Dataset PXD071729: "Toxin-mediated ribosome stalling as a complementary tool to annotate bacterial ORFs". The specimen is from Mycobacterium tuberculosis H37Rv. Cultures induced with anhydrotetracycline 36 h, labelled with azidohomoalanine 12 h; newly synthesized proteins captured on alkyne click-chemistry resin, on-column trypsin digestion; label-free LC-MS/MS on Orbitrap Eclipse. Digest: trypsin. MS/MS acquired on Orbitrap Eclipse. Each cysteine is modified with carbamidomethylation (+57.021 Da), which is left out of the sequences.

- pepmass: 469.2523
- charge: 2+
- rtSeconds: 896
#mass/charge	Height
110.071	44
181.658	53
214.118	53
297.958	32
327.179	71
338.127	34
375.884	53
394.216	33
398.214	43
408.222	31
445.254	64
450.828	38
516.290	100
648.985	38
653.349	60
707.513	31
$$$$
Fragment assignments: 445.25 y(5); 516.29 y(6) +A; 653.35 y(7) +H; 327.18 y(7)^2+; 398.21 y(9)^2+ +AA; 214.12 b(3) +AAA; 110.07 H immonium
Potential peptides:
#1 AAAAHAAAAGR - 0.99
Modified residues: none | Chemical formula: C38H64N16O12 | Calculated mass: 936.4890 Da | Precursor error: +1.2 ppm | Matched intensity: 56% | Protein: L-aspartate oxidase (nadB, P9WJJ9) | Precursor neutral mass: 936.490 Da | Residues whose order the peaks leave open: A7-R11